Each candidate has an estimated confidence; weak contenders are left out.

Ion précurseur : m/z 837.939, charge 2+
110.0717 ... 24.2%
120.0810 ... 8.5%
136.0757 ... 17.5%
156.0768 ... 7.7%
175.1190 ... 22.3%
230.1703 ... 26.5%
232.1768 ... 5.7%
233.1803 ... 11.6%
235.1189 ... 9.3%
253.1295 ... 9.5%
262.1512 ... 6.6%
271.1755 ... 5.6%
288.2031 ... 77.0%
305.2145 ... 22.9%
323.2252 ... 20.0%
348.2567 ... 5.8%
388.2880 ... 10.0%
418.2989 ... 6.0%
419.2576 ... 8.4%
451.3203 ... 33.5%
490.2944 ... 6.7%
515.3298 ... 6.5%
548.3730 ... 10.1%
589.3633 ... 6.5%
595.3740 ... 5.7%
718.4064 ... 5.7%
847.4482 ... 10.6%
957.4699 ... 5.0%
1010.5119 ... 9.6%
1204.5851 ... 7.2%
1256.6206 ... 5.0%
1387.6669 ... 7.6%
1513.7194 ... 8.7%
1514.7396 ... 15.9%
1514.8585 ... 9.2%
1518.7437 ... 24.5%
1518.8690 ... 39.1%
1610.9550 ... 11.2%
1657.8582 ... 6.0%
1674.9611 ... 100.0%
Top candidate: [TMTpro]-NAVEEYVYDLR - 99%
Theoretical neutral mass: 1673.8585 Da
Explained intensity: 33%
Backbone bonds with an ion: 8 of 10
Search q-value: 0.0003
From protein: Heat shock 70 kDa protein 4L (LOC103063540, A0A9F5JAW1)
Species: Python bivittatus
Marked peaks:
  288.2031 y(2)
  305.2145 intact tag
  175.1190 y(1)
  136.0757 immonium Y
  847.4482 b(5)
  1010.5119 b(6)
  419.2576 b(1)
  1387.6669 b(9)
  490.2944 b(2)
  589.3633 b(3)
  718.4064 b(4)
  271.1755 y(2)-NH3
  957.4699 y(7)
  1256.6206 y(10)

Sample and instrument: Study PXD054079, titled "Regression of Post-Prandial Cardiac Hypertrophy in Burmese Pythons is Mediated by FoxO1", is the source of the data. Organism of origin: Python bivittatus. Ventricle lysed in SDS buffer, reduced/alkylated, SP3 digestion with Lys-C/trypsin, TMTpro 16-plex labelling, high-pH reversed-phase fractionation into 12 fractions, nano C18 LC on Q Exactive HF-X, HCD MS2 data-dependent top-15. Digestion: trypsin. MS instrument: Q Exactive HF-X. Note that fragments of known charge are reported as if singly charged.